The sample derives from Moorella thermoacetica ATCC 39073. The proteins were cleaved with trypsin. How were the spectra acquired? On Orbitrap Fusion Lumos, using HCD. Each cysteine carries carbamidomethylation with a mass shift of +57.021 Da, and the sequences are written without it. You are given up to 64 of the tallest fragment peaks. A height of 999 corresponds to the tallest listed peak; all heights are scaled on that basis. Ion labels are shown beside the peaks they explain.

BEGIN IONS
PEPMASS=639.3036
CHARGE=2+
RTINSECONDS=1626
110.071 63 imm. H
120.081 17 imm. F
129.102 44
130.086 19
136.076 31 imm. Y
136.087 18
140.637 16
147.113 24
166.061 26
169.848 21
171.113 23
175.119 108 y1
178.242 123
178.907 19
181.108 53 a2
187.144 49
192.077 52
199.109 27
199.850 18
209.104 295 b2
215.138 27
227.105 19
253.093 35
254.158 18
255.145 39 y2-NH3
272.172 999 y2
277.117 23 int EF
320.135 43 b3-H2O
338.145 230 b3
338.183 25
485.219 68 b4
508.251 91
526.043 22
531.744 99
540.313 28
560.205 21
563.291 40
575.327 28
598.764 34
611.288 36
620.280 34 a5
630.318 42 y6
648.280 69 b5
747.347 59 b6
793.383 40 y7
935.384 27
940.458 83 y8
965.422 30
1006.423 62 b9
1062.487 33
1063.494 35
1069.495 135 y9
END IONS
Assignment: AHEFYVSGDPR (90%)
Formula: C57H80N16O18
Calculated monoisotopic mass: 1276.5836 Da
Share of listed intensity explained: 69%
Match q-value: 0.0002
Order taken from the database: A1-H2, S7-D9